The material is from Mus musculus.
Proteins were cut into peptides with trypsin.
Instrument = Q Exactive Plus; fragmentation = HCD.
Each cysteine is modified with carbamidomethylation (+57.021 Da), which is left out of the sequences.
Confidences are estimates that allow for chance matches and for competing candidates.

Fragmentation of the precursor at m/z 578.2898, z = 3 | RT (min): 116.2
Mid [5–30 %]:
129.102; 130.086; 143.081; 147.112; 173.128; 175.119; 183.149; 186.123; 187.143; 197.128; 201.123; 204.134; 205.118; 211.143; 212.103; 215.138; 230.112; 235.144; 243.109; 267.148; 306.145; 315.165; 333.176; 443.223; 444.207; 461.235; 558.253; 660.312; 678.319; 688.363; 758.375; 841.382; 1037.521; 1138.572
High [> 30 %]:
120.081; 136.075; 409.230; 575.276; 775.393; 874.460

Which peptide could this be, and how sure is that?
AASAFFTYVSLNQEGK, 99%

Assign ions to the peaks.
775.393 y7; 136.075 imm Y; 120.081 imm F; 575.276 y5; 874.460 y8; 129.102 y1-H2O; 688.363 y6; 143.081 b2; 173.128 internal SL-CO; 243.109 internal NQ; 315.165 y3-H2O; 147.112 y1; 201.123 internal SL; 678.319 b7-H2O; 204.134 y2; 444.207 y4-NH3; 443.223 y4-H2O; 333.176 y3; 212.103 b3-H2O; 1037.521 y9; 461.235 y4; 841.382 b8-H2O; 306.145 internal SAF; 130.086 y1-NH3; 558.253 y5-NH3; 186.123 y2-H2O; 1138.572 y10; 230.112 b3

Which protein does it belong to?
Cytosolic acyl coenzyme A thioester hydrolase (Acot7, Q91V12), residues 326 to 341.

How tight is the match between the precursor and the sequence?
The m/z should be 578.2895 in theory, so the error is +0.4 ppm.